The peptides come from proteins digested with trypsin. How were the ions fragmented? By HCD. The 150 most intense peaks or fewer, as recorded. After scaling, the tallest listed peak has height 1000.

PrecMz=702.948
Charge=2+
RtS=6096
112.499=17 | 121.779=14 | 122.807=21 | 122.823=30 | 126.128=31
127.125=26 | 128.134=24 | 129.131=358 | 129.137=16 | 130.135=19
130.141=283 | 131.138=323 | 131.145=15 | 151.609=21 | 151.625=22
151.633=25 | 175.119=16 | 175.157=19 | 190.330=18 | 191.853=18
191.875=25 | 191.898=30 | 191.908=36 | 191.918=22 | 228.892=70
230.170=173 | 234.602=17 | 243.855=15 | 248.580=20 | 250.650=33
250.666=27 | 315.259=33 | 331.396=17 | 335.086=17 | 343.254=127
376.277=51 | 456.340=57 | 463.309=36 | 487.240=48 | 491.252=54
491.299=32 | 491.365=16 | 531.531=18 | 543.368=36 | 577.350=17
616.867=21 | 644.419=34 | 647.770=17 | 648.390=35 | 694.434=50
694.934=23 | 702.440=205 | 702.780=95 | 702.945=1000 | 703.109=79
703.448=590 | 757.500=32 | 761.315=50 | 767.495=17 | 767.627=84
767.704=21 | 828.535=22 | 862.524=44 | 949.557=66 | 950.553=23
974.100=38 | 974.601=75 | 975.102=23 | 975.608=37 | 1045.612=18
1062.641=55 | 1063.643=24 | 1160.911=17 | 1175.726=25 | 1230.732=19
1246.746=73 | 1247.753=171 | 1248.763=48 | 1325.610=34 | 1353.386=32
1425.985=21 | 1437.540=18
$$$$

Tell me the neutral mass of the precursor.
From (m/z − 1.00728) × 2 we get 1403.881 Da.

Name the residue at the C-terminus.
K = lysine.

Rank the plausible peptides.
[+229.1629]-IISTIANSK[+229.1629], 0.99

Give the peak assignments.
702.945,precursor++
703.448,precursor++ iso1
129.131,reporter
131.138,reporter
130.141,reporter
230.170,intact tag
343.254,b1
949.557,y7
456.340,b2
1062.641,y8
376.277,y1
694.434,precursor-NH3++
862.524,y6
463.309,y2
543.368,b3
648.390,y4
644.419,b4
315.259,a1
757.500,b5
126.128,reporter
127.125,reporter
1063.643,y8 iso1
128.134,reporter
950.553,y7 iso1
694.934,precursor-NH3++ iso1
828.535,b6
130.135,reporter
1045.612,y8-NH3
577.350,y3
129.137,reporter
131.145,reporter

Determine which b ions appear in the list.
b1, b2, b3, b4, b5 and b6.

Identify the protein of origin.
2,3,4,5-tetrahydropyridine-2,6-dicarboxylate N-acetyltransferase (dapD, A0AAP8LW53), residues 9 to 17; it is shared, with other genes numbering 1.

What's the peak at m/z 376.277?
m/z 376.277 is identified as y1, representing the last residue (K), charge 1+.